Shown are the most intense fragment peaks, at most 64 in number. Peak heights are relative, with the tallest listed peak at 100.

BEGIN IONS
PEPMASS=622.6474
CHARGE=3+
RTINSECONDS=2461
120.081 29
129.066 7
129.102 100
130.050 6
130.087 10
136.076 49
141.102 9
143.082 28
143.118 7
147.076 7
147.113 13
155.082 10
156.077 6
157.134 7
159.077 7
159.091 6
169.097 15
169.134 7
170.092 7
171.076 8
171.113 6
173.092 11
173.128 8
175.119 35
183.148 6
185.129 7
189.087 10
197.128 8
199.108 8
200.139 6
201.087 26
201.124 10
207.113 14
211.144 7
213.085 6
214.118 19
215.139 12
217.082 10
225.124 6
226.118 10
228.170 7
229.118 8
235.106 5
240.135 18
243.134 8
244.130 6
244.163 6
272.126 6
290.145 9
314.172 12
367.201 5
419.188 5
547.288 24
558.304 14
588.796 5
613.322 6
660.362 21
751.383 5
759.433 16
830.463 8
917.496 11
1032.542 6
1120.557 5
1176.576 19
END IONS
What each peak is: 175.119 [y1 +R], 290.145 [y2 +D], 419.188 [y3 +E], 547.288 [y4 +K], 660.362 [y5 +L], 759.433 [y6 +V], 830.463 [y7 +A], 917.496 [y8 +S], 1032.542 [y9 +D], 1176.576 [y11 +GS], 588.796 [y11++], 143.082 [b2 +AA], 214.118 [b3 +A], 272.126 [int(AAE)], 314.172 [int(AEL)], 136.076 [immonium Y]
ID: AAAELAYGSDSAVLKEDR (confidence 50%); else AAAELAYGSDSAVIKEDR (confidence 50%)
Measured neutral mass: 1864.920 Da

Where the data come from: Recorded for this sample: material: conidial surface peptides (trypsin shaving); medium: potato dextrose agar. enzyme=trypsin. Tandem mass spectra were obtained on Q Exactive HF.